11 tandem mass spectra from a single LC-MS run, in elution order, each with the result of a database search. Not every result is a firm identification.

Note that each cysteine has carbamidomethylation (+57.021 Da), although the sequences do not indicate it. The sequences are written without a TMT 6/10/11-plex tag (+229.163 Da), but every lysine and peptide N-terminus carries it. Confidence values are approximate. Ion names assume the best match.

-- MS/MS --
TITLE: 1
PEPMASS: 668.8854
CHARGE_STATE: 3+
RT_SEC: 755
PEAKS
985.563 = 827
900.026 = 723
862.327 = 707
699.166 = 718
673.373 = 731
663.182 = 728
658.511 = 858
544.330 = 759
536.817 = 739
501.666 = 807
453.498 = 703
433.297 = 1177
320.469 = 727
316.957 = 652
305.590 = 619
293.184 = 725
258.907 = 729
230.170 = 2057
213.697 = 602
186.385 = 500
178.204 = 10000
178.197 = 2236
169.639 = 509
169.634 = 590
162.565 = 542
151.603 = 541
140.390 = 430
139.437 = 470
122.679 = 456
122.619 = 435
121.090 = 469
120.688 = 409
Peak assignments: none
Possible peptides: unassigned
Precursor neutral mass: 2003.634 Da

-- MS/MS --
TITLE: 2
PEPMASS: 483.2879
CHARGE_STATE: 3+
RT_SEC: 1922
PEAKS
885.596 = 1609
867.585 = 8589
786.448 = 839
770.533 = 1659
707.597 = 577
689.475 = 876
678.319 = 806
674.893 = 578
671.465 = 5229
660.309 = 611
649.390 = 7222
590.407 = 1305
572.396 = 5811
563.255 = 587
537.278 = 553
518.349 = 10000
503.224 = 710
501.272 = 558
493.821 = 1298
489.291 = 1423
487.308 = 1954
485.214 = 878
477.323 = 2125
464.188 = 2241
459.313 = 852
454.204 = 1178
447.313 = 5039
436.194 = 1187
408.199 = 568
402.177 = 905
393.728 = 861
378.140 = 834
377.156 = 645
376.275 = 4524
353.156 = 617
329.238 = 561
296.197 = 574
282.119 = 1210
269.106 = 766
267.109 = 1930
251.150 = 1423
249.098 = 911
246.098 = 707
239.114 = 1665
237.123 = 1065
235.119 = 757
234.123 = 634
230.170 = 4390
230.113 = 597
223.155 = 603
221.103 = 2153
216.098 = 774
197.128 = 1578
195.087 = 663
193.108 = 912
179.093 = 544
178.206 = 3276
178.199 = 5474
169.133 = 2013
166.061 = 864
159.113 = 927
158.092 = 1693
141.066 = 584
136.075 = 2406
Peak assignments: none
Possible peptides: no reliable match
Precursor neutral mass: 1446.842 Da

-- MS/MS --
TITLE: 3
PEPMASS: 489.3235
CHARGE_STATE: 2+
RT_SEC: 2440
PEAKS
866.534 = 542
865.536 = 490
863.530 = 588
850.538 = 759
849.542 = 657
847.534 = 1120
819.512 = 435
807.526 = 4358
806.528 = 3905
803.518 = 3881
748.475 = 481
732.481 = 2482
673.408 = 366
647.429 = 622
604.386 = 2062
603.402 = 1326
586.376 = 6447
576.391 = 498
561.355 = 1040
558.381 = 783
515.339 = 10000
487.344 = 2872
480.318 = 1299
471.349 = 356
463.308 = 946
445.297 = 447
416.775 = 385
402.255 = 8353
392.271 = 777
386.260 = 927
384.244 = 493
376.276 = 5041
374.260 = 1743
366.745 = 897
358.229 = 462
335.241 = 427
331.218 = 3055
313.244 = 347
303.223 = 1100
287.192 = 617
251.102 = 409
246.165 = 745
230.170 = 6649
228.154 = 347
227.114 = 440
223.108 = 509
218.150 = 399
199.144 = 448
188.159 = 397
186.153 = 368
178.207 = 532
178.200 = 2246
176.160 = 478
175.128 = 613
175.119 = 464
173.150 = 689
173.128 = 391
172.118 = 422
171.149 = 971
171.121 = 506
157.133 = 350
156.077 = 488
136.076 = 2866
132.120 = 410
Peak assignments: none
Possible peptides: no reliable match
Precursor neutral mass: 976.632 Da

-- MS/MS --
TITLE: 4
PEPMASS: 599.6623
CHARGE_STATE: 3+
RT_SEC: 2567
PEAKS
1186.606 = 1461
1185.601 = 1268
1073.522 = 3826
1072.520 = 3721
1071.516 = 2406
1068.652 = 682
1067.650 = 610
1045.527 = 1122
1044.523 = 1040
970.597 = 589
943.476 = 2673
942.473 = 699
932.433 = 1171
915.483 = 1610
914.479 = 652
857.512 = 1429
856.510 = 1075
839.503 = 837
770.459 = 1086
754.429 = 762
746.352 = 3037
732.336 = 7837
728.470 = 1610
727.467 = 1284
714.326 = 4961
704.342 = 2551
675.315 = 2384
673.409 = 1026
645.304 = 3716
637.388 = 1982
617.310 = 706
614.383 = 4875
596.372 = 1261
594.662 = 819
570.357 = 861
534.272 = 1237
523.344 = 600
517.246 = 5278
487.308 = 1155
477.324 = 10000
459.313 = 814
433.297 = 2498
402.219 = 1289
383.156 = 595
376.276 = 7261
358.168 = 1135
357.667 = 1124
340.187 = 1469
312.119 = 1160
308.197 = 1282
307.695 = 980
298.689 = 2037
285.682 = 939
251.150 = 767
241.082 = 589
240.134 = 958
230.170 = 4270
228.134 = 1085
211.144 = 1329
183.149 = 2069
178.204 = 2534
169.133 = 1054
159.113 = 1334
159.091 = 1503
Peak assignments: none
Possible peptides: unknown
Precursor neutral mass: 1795.965 Da

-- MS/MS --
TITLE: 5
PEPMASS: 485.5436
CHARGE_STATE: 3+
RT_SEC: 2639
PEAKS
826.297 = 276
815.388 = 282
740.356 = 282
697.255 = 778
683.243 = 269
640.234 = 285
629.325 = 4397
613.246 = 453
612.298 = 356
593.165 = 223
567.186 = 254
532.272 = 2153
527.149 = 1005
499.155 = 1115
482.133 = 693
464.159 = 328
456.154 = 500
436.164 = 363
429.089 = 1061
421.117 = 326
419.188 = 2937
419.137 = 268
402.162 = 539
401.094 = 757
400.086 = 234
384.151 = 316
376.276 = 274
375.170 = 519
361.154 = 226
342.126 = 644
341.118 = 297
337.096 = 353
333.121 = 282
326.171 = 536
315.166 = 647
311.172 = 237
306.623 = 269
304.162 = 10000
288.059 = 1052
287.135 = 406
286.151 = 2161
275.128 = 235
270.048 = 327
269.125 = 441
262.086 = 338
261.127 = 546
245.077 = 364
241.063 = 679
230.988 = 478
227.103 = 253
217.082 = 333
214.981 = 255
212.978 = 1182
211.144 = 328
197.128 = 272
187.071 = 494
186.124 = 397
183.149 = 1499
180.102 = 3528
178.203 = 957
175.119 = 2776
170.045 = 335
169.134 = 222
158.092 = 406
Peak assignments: none
Possible peptides: not identified
Precursor neutral mass: 1453.609 Da

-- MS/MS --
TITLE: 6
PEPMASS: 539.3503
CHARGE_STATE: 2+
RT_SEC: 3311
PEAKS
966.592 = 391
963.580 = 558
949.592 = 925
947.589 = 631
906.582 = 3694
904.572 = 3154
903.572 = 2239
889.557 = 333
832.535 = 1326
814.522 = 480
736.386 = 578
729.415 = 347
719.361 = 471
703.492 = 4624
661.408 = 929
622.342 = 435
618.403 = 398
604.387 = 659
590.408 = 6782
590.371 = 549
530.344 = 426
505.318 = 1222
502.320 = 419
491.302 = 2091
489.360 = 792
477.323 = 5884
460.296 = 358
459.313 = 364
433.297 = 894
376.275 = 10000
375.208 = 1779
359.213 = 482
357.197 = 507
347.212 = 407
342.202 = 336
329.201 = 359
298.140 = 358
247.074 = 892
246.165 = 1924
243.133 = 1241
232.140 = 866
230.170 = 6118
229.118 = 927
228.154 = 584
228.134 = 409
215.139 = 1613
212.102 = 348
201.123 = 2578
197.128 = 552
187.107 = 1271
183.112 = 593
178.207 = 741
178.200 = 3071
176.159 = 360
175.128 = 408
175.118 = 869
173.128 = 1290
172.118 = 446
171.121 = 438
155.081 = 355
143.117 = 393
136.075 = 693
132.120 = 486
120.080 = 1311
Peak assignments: none
Possible peptides: unassigned
Precursor neutral mass: 1076.686 Da

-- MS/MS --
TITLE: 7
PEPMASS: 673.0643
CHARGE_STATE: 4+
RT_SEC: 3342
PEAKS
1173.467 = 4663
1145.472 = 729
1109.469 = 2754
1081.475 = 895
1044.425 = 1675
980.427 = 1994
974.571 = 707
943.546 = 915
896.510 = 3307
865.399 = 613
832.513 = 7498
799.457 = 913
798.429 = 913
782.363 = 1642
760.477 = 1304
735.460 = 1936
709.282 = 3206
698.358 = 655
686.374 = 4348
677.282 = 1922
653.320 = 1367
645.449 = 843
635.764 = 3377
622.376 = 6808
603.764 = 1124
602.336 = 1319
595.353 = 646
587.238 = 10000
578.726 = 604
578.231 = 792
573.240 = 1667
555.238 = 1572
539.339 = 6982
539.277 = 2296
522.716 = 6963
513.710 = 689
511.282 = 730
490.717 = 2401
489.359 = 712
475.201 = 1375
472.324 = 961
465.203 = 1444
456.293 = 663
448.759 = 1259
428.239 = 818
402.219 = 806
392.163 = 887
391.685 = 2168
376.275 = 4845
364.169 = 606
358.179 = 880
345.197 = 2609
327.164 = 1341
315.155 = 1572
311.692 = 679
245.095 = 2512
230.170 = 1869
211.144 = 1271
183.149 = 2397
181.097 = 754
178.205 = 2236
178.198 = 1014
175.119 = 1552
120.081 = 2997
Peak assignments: none
Possible peptides: unknown
Precursor neutral mass: 2688.228 Da

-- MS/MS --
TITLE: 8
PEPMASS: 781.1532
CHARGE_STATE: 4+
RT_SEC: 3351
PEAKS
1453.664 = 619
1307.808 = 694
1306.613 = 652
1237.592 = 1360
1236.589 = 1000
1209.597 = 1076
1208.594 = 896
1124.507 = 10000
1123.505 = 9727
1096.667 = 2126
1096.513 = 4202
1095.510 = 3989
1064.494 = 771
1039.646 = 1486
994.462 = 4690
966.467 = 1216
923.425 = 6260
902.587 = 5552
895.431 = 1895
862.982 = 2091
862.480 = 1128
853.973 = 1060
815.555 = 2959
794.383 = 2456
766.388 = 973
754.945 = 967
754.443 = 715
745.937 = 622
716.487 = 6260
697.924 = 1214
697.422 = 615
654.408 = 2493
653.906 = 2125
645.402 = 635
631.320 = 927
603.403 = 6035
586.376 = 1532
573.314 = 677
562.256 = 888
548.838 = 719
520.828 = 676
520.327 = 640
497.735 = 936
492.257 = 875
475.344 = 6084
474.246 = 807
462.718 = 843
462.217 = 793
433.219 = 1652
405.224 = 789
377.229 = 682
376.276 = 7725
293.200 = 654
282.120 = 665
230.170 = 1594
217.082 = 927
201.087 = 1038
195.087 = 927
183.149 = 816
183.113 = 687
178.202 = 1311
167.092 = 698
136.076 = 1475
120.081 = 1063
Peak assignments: none
Possible peptides: unknown
Precursor neutral mass: 3120.584 Da

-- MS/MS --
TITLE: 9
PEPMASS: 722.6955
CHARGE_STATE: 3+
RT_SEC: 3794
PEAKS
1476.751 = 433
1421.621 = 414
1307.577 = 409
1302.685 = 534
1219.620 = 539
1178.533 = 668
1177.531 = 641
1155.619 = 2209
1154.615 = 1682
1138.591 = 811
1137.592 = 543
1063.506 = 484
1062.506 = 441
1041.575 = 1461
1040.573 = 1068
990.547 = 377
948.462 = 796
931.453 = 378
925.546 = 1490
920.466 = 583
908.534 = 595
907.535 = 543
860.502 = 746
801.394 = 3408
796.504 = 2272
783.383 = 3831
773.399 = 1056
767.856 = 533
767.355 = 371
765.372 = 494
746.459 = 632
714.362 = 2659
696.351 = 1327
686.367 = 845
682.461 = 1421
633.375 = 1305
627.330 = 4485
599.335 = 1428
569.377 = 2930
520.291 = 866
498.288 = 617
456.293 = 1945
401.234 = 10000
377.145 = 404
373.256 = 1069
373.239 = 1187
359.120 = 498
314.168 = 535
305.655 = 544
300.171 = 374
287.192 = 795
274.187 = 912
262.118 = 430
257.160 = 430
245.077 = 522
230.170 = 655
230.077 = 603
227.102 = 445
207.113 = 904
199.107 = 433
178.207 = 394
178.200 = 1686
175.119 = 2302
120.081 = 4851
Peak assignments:
mz,ion
175.12,y1
274.19,y2
373.26,y3
520.29,y4
633.38,y5
746.46,y6
860.50,y7
287.19,b1
401.23,b2
498.29,b3
627.33,b4
714.36,b5
801.39,b6
948.46,b7
1062.51,b8
1177.53,b9
257.16,y2-NH3
456.29,y4-CH4SO
569.38,y5-CH4SO
682.46,y6-CH4SO
796.50,y7-CH4SO
925.55,y8-CH4SO
1040.57,y9-CH4SO
1154.62,y10-CH4SO
696.35,b5-H2O
783.38,b6-H2O
373.24,a2
599.34,a4
686.37,a5
773.40,a6
920.47,a7
199.11,int. PE-CO
227.10,int. PE
230.08,int. ND
245.08,int. DE
262.12,int. FN
359.12,int. NDE
377.15,int. FND
120.08,immonium F
230.17,tag ion
1063.51,b8 iso1
1155.62,y10-CH4SO iso1
1178.53,b9 iso1
Possible peptides:
1. GNPESSFNDENLLM[Oxidation]VVR | 0.99
PTMs: oxidation on M14
Monoisotopic mass: 2165.0626 Da
Taxon: Mus musculus
Precursor neutral mass: 2165.065 Da

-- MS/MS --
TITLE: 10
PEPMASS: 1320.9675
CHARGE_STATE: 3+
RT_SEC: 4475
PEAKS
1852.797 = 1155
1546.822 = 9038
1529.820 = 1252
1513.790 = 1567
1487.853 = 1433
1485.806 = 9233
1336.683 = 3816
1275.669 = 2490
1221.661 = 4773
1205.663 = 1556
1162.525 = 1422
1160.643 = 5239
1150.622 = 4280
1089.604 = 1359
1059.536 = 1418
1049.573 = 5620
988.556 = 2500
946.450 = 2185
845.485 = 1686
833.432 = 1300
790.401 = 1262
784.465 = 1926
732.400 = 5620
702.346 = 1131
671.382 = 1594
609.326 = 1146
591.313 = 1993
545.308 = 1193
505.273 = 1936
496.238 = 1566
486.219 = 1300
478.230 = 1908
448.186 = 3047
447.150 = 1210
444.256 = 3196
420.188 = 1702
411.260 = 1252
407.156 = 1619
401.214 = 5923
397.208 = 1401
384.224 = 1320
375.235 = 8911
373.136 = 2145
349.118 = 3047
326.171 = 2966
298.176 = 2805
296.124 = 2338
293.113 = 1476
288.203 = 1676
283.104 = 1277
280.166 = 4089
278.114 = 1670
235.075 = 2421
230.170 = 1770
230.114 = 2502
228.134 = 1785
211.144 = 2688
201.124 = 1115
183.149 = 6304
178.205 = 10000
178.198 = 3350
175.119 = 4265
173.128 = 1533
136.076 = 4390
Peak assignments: none
Possible peptides: unknown
Precursor neutral mass: 3959.881 Da

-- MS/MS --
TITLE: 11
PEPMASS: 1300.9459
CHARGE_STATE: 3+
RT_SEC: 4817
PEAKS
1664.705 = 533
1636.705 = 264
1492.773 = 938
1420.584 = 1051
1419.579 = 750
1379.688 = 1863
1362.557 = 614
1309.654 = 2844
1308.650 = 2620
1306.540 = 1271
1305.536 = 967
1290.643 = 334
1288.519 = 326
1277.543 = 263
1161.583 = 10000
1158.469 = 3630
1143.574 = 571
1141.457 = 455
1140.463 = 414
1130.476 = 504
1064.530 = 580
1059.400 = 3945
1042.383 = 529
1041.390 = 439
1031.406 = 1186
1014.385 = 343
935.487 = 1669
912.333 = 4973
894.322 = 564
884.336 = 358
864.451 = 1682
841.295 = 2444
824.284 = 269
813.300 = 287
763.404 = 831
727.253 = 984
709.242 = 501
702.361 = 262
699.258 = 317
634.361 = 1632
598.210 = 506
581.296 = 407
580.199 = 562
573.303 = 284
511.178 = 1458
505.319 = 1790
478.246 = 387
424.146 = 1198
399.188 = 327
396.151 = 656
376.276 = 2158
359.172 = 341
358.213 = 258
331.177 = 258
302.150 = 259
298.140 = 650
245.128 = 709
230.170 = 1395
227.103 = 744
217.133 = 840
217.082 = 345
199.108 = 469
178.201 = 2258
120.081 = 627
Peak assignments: none
Possible peptides: unidentified
Precursor neutral mass: 3899.816 Da

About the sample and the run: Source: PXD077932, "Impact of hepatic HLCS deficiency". Sample origin: Mus musculus. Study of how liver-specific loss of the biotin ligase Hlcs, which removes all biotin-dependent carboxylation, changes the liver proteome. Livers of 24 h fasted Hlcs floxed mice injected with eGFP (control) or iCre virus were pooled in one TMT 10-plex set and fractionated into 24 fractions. Recorded for this sample: run type: fraction series; material: liver; genotype: Hlcs floxed; time: 24 h fasted; tmt mix: eGFP-injected control and iCre-injected Hlcs liver knockout; fraction: 17. Peptides were generated by digestion with trypsin. MS/MS on Orbitrap Fusion Lumos, fragmentation by HCD.